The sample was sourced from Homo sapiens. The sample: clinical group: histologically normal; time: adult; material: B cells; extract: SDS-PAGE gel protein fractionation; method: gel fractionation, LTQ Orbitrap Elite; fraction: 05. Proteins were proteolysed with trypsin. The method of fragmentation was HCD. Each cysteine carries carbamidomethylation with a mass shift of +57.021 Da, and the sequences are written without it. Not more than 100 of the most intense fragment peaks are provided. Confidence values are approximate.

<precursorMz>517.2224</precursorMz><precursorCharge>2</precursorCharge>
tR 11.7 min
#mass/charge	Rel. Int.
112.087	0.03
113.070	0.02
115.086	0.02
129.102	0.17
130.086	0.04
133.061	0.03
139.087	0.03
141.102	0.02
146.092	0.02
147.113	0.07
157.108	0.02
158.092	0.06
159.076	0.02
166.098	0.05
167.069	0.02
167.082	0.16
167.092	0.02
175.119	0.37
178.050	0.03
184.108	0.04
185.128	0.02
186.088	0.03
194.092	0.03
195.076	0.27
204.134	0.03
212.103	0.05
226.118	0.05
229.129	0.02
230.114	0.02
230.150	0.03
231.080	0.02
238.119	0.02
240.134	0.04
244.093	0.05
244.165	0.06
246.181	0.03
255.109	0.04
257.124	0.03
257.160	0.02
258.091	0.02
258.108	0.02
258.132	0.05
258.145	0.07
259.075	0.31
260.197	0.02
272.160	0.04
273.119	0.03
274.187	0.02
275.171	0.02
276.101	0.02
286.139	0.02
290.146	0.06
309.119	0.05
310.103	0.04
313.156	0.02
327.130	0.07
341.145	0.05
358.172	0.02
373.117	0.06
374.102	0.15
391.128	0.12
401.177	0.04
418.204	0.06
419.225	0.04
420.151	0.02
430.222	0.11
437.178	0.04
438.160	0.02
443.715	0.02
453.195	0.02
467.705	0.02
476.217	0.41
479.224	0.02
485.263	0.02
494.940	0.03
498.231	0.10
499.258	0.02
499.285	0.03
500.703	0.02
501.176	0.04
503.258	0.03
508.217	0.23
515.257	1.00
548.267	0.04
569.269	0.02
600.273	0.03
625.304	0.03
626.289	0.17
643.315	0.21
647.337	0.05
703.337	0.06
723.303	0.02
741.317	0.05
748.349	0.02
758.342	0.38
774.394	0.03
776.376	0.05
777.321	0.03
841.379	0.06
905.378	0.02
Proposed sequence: QM[Oxidation]DQPQDR - firm
PTMs: oxidation on M2; Chemical formula: C39H64N14O17S; Calculated monoisotopic mass: 1032.4295 Da; Mass error: +0.8 ppm; Protein's organism: Homo sapiens; Measured neutral mass: 1032.430 Da
Fragment matches: {"y_1 +R": 175.119, "y_2 +D": 290.146, "y_3 +Q": 418.204, "y_4 +P": 515.257, "y_4^2": 258.132, "y_5 +Q": 643.315, "y_6 +D": 758.342, "y_7 +M[Oxidation]": 905.378, "y_7^2": 453.195, "b_2 +QM[Oxidation]": 276.101, "b_3 +D": 391.128, "y_1-H2O": 157.108, "y_1-NH3": 158.092, "y_2-NH3": 273.119, "y_3-NH3": 401.177, "y_4-NH3": 498.231, "y_5-H2O": 625.304, "y_5-NH3": 626.289, "y_5-H2O^2": 313.156, "y_6-NH3": 741.317, "y_7-CH4SO": 841.379, "b_2-CH4SO": 212.103, "b_2-H2O": 258.091, "b_2-NH3": 259.075, "b_3-CH4SO": 327.130, "b_3-H2O": 373.117, "b_3-NH3": 374.102, "b_4-H2O": 501.176, "prec-H2O^2": 508.217, "int(QP)": 226.118, "int(DQ)": 244.093, "int(DQP)": 341.145, "Imm-R-NH3": 112.087}